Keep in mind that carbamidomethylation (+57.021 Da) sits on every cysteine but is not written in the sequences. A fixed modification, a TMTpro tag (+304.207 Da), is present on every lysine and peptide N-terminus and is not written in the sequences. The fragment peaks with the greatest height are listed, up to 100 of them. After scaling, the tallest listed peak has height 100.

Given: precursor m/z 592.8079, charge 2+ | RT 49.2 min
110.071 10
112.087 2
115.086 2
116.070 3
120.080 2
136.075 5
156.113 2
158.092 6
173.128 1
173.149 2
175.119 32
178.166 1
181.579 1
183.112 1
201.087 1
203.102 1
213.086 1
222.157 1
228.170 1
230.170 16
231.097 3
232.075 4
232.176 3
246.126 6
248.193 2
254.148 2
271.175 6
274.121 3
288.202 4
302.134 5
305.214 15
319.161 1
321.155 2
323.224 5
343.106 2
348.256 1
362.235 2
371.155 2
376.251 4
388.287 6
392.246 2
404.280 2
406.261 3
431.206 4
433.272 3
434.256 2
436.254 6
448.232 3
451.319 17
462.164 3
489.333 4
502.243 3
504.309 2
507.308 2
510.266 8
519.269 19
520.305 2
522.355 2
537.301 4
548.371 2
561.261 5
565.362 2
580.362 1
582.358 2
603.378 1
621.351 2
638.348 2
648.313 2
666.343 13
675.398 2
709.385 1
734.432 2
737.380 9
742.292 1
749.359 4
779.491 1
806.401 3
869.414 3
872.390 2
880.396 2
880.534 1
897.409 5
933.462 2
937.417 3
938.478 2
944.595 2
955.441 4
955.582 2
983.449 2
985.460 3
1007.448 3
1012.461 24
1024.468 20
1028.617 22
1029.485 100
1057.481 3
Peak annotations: 175.119 [y1], 288.202 [y2], 448.232 [y3], 519.269 [y4], 648.313 [y5], 749.359 [y6], 436.254 [b1], 537.301 [b2], 666.343 [b3], 737.380 [b4], 897.409 [b5], 158.092 [y1-17], 271.175 [y2-17], 431.206 [y3-17], 502.243 [y4-17], 638.348 [a3], 709.385 [a4], 869.414 [a5], 302.134 [internal-TEA], 462.164 [internal-TEAC], 112.087 [imm(R-17)], 305.214 [whole tag]
Rank 1: MTEACIR
Confidence: very high, 99%
Molecular formula: C42[13C]7H86N12[15N]2O15S2
Theoretical neutral mass: 1183.6014 Da
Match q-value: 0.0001
Observed mass: 1183.601 Da

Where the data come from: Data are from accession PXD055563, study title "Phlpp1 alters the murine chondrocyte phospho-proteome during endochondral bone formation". This one is from Mus musculus. The sample: material: chondrocytes; extract: total protein (unenriched); fraction: 11. Protein cleavage by trypsin. Acquisition instrument: Orbitrap Fusion Lumos.